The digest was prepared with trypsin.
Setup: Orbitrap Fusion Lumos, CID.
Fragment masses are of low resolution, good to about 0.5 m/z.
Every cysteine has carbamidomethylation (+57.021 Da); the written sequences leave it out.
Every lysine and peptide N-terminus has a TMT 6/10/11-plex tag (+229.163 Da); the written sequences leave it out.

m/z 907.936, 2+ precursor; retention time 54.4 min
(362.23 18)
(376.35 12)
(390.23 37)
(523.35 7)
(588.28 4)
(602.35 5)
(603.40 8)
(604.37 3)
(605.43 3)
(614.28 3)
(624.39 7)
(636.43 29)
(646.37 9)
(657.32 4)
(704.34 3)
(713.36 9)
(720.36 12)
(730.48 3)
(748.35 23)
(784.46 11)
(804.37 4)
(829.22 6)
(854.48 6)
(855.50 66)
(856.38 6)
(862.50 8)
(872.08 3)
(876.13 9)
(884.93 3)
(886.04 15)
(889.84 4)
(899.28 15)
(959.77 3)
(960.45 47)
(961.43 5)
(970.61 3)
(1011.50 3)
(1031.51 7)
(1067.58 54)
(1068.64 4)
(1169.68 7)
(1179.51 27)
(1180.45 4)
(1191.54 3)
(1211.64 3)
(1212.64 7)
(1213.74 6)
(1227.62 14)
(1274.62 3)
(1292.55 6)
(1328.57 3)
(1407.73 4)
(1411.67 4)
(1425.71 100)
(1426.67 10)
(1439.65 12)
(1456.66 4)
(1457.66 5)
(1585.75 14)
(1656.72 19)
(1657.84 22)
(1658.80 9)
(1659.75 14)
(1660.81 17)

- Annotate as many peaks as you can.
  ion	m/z
y1	376.35
y2	523.35
y3	624.39
y4	784.46
y5	855.50
y6	970.61
y7	1067.58
y8	1227.62
y8++	614.28
y9	1328.57
y10	1425.71
y10++	713.36
b1	390.23
b3	588.28
b4	748.35
b6	960.45
b7	1031.51
b8	1191.54
b9	1292.55
b10	1439.65
y10-H2O	1407.73
y10-H2O++	704.34
b4-H2O	730.48
b9-H2O	1274.62
a1	362.23
a4	720.36
a10	1411.67
parent-H2O++	899.28
y5 iso1	856.38
b6 iso1	961.43
y7 iso1	1068.64
y10 iso1	1426.67

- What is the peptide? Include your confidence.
  CPTCPDACTFK - 99%

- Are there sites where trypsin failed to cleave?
  None.

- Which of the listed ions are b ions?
  b1, b3, b4, b6, b7, b8, b9 and b10.

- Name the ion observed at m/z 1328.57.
  The peak at m/z 1328.57 belongs to y9, i.e. the last 9 residues (TCPDACTFK), charge 1+.